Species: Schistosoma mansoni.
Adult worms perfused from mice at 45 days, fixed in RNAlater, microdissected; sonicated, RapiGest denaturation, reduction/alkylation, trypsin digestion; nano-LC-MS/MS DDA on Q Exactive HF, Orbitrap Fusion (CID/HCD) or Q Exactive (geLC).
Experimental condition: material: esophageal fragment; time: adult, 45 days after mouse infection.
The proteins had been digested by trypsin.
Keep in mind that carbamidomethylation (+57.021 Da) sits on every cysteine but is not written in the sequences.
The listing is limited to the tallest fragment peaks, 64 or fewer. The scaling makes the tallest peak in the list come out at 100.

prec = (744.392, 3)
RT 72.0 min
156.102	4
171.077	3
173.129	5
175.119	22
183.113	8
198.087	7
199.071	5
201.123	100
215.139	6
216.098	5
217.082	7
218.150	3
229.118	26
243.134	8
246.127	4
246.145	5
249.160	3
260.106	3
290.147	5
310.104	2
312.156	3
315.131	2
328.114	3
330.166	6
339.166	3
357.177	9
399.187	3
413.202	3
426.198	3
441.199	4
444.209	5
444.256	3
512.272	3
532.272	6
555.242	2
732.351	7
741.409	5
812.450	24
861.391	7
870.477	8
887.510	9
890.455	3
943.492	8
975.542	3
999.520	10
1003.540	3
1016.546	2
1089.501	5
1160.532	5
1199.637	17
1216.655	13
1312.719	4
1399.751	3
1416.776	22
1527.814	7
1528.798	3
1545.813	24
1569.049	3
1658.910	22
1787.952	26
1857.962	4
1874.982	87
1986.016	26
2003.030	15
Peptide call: DLQSEIESLSLENSELIRR
Certainty: 99%
Modified residues: none; Molecular formula: C93H159N27O36; Theoretical neutral mass: 2230.1441 Da; Precursor neutral mass: 2230.154 Da; Order not fixed by the main ion series: D1-L2, S8-L9, S10-L11, N13-R18
Annotation: 201.123 -> a2, 1874.982 -> y16, 229.118 -> b2, 1986.016 -> y17-NH3, 1787.952 -> y15, 1545.813 -> y13, 1658.910 -> y14, 1416.776 -> y12, 175.119 -> y1, 1199.637 -> y10-NH3, 2003.030 -> y17, 1216.655 -> y10, 999.520 -> y8-NH3, 887.510 -> y7, 357.177 -> b3, 870.477 -> y7-NH3, 243.134 -> internal EI, 198.087 -> internal QS-H2O, 1527.814 -> y13-H2O, 217.082 -> internal SE, 215.139 -> internal EI-CO, 330.166 -> internal SEI, 216.098 -> internal QS, 199.071 -> internal SE-H2O, 444.209 -> b4, 1312.719 -> y11-NH3, 1857.962 -> y16-NH3, 312.156 -> internal SEI-H2O, 1399.751 -> y12-NH3, 1528.798 -> y13-NH3, 339.166 -> b3-H2O, 444.256 -> y7++, 426.198 -> b4-H2O, 555.242 -> b5-H2O, 1016.546 -> y8
Likely also present: KLEADLAAMQADLEEAANEAK/3 at m/z 744.36, with 218.150 -> y2, 532.272 -> y5, 732.351 -> y7, 741.409 -> b7, 812.450 -> b8, 861.391 -> y8, 943.492 -> b9, 1089.501 -> y10